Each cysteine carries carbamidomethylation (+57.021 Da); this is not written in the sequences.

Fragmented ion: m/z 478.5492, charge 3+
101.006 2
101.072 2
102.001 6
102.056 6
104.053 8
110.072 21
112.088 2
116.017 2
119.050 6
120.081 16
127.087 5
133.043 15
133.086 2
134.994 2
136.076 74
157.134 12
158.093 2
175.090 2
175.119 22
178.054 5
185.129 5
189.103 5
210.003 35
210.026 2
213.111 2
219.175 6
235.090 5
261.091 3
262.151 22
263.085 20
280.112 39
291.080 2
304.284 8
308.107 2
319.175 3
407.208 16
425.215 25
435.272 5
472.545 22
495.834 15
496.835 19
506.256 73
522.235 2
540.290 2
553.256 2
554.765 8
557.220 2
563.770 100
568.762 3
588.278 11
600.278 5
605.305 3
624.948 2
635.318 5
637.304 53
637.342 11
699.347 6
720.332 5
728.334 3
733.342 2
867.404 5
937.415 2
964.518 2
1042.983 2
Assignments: y1 at 175.119, y3 at 407.208, y4 at 522.235, y5 at 635.318, y8^2 at 506.256, y9^2 at 563.770, y10^2 at 637.304, b2 at 308.107, y1-NH3 at 158.093, y9-H2O^2 at 554.765, a1 at 133.043, a2 at 280.112, p-H2O^3 at 472.545, imm M at 104.053, imm R-NH3 at 112.088, imm F at 120.081, imm Y at 136.076
Assignment: CFDGYRLDMTR
Match confidence: 99%
Modified residues: only the fixed ones
Molecular formula: C60H92N18O19S2
Theoretical neutral mass: 1432.6228 Da
Precursor mass error: +2.1 ppm
Intensity explained: 59%
Bond coverage: 7 of 10
Taxon: Homo sapiens
Precursor neutral mass: 1432.626 Da

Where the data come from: Species sampled: Homo sapiens. Sample details: strain: U2OS; material: cells; method: Q Exactive HF; fraction: F4. The digesting enzyme was trypsin. Spectra were acquired by HCD fragmentation.